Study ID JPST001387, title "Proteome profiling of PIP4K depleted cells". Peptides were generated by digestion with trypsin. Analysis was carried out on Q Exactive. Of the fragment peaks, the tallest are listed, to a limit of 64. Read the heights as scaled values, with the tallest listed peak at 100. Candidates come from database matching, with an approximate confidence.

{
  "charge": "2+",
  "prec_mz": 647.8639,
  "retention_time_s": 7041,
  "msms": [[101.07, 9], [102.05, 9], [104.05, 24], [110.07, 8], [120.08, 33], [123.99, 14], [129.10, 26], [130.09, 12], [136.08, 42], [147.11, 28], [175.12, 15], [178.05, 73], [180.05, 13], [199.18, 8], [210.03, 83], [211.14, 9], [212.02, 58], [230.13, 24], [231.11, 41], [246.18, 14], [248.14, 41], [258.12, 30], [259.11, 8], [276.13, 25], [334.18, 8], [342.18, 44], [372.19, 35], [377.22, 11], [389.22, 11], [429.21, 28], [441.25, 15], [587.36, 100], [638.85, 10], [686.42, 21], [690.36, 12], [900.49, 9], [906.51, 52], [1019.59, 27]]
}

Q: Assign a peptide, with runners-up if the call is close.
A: QFLGYVPIMVK (confidence 99%)

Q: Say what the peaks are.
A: 101.07 a1, 104.05 M immonium, 120.08 F immonium, 129.10 y1-H2O, 130.09 y1-NH3, 136.08 Y immonium, 147.11 y1, 211.14 int PI, 231.11 int MV, 246.18 y2, 248.14 a2, 258.12 b2-H2O, 259.11 b2-NH3, 276.13 b2, 334.18 int LGY, 342.18 int PIM, 372.19 b3-NH3, 377.22 y3, 389.22 b3, 429.21 b4-NH3, 441.25 int VPIM, 587.36 y5, 638.85 prec-H2O++, 690.36 b6-H2O, 900.49 b8-H2O, 906.51 y8, 1019.59 y9

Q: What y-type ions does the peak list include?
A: y1, y2, y3, y5, y8 and y9.

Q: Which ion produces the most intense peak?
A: The ion y5 accounts for m/z 587.36: the last 5 residues (PIMVK), charge 1+.